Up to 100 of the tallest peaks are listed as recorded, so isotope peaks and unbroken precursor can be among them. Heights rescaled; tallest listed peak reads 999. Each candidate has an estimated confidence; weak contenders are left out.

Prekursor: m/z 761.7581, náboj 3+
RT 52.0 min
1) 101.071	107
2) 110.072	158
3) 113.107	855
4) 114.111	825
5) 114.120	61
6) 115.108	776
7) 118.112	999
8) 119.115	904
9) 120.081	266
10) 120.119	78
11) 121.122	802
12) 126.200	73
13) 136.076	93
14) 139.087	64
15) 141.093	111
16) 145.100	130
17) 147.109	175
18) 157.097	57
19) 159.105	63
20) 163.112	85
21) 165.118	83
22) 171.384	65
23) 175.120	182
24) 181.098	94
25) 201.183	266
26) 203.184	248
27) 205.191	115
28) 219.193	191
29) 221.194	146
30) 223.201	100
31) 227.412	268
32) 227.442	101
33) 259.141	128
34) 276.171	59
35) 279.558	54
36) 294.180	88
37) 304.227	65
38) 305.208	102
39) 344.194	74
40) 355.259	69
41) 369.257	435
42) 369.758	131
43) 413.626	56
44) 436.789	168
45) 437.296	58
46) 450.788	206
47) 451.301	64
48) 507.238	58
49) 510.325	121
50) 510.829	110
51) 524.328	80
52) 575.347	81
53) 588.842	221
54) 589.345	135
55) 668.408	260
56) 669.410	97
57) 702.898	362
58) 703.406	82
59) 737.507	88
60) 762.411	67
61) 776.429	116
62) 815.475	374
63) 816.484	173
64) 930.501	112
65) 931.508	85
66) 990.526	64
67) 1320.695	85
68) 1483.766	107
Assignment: (+304.21)-K(+304.21)YFEIDFPM(+15.99)IVTR
Certainty: 99%
Other candidates: -
Calculated mass: 2282.2594 Da; Explained intensity: 66%; Cleavages seen: 6 of 12; Source protein: Leucine carboxyl methyltransferase 1 (LCMT1, A0A452EQ01); Protein positions: 115-127; Species: Capra hircus; Residues the ladder does not order: F3-E4, I5-D6, P8-T12
What each peak is: 175.12: y1 | 737.51: b1 | 369.26: b1 2+ | 450.79: b2 2+ | 588.84: b4 2+ | 702.90: b6 2+ | 776.43: b7 2+ | 259.14: y2-NH3 | 668.41: y6-CH4SO | 815.48: y7-CH4SO | 930.50: y8-CH4SO | 136.08: Y immonium | 305.21: intact tag | 113.11: tag reporter | 114.11: tag reporter | 114.12: tag reporter | 115.11: tag reporter | 118.11: tag reporter | 119.12: tag reporter | 120.12: tag reporter | 121.12: tag reporter | 369.76: b1 2+ 13C | 589.35: b4 2+ 13C | 669.41: y6-CH4SO 13C | 703.41: b6 2+ 13C | 816.48: y7-CH4SO 13C | 931.51: y8-CH4SO 13C

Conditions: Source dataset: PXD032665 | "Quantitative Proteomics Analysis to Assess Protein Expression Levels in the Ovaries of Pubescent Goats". Sampled organism(s): Capra hircus. Peptides were generated by digestion with trypsin. Note that the instrument was Q Exactive HF.